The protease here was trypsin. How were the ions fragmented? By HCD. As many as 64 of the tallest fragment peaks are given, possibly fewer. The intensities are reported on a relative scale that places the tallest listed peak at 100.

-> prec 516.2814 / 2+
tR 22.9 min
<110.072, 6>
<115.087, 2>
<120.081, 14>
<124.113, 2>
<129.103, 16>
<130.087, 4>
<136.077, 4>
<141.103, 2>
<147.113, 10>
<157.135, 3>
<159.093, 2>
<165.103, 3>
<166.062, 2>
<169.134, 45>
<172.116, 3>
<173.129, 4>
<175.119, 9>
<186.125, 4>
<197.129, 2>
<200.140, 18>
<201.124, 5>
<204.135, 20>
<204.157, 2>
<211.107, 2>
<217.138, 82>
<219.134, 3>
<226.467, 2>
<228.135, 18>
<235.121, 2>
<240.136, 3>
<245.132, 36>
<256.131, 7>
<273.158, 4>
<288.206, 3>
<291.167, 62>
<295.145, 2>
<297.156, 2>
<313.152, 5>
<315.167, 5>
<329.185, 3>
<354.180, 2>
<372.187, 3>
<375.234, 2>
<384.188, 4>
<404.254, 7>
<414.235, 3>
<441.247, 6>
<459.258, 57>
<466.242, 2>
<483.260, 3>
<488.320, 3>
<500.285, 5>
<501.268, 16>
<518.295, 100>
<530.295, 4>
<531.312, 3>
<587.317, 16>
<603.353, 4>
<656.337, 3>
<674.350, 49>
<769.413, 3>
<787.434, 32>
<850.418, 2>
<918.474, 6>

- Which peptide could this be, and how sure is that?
  IMISGAPASGK (prob. 99%)

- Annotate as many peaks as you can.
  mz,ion
129.103,y1-H2O
130.087,y1-NH3
147.113,y1
173.129,internal IS-CO
186.125,y2-H2O
201.124,internal IS
204.135,y2
217.138,a2
240.136,internal APA
245.132,b2
256.131,internal PAS
273.158,y3-H2O
291.167,y3
297.156,internal GAPA
313.152,internal SGAP
329.185,internal ISGA
441.247,y5-H2O
459.258,y5
530.295,y6
587.317,y7
656.337,y8-H2O
674.350,y8
787.434,y9
918.474,y10